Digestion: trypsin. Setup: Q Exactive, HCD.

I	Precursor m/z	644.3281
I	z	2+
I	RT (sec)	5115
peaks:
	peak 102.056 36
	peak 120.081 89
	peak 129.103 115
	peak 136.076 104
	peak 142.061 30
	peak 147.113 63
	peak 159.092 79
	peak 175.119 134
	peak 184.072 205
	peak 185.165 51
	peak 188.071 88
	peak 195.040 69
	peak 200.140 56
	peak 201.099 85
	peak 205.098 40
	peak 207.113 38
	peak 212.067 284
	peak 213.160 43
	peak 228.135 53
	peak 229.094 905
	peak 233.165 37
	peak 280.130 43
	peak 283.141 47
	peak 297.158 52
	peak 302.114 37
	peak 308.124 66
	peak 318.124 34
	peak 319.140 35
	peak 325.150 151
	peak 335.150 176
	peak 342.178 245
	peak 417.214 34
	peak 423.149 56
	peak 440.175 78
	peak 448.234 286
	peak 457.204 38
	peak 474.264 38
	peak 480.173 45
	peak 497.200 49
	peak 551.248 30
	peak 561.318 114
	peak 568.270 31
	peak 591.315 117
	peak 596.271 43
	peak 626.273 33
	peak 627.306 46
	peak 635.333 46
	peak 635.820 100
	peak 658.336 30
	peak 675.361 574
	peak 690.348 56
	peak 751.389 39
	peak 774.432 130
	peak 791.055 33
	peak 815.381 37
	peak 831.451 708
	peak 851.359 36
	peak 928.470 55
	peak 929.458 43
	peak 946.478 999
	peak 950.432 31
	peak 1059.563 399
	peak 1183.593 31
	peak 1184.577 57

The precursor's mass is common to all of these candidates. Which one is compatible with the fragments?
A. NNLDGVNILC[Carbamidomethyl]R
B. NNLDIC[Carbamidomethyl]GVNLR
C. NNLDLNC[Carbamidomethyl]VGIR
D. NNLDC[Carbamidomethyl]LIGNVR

A - NNLDGVNILC[Carbamidomethyl]R.

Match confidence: 99%
Fragment ions:
y1: 175.119
y2: 335.150
y3: 448.234
y4: 561.318
y5: 675.361
y6: 774.432
y7: 831.451
y8: 946.478
y9: 1059.563
b2: 229.094
b3: 342.178
b4: 457.204
y2-NH3: 318.124
y5-NH3: 658.336
y8-H2O: 928.470
y8-NH3: 929.458
b2-NH3: 212.067
b3-NH3: 325.150
b4-NH3: 440.175
b5-NH3: 497.200
b6-NH3: 596.271
a2: 201.099
parent-NH3²⁺: 635.820
int. NL-CO: 200.140
int. NL: 228.135